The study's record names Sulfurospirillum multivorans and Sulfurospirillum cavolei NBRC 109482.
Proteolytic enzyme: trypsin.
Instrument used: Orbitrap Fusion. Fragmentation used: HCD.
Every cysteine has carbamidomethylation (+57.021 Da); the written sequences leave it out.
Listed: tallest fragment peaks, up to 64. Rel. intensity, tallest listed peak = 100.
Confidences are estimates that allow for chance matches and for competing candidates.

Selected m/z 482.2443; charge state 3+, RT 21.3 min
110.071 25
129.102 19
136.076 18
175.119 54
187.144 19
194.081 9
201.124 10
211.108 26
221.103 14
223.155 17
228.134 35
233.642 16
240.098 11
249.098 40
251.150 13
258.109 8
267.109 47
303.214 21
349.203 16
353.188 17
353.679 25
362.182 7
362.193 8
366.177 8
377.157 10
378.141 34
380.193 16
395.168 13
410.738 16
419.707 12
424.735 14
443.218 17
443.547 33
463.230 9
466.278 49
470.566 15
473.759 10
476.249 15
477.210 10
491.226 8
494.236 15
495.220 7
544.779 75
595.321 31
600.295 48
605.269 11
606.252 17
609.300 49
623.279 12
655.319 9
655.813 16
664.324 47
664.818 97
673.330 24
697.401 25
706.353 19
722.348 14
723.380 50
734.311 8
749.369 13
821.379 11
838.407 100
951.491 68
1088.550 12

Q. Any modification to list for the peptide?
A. Negative.

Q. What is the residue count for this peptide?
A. It contains 11 residues.

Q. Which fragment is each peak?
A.
* 175.12 = y1
* 303.21 = y2
* 466.28 = y3
* 233.64 = y3^2
* 595.32 = y4
* 723.38 = y5
* 362.19 = y5^2
* 838.41 = y6
* 419.71 = y6^2
* 951.49 = y7
* 476.25 = y7^2
* 1088.55 = y8
* 544.78 = y8^2
* 609.30 = y9^2
* 673.33 = y10^2
* 228.13 = b2
* 494.24 = b4
* 722.35 = b6
* 706.35 = y5-17
* 353.19 = y5-18^2
* 353.68 = y5-17^2
* 821.38 = y6-17
* 600.30 = y9-18^2
* 664.32 = y10-18^2
* 664.82 = y10-17^2
* 211.11 = b2-17
* 477.21 = b4-17
* 223.16 = internal-HI-28
* 240.10 = internal-QE-18
* 249.10 = internal-EH-18
* 251.15 = internal-HI
* 258.11 = internal-QE
* 267.11 = internal-EH
* 362.18 = internal-EHI-18
* 366.18 = internal-HID
* 377.16 = internal-QEH-18
* 380.19 = internal-EHI
* 395.17 = internal-QEH
* 495.22 = internal-EHID
* 110.07 = imm(H)
* 136.08 = imm(Y)

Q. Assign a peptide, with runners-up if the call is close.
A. {"VQEHIDQEYKR": "very high"}

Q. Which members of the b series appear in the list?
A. b2, b4 and b6.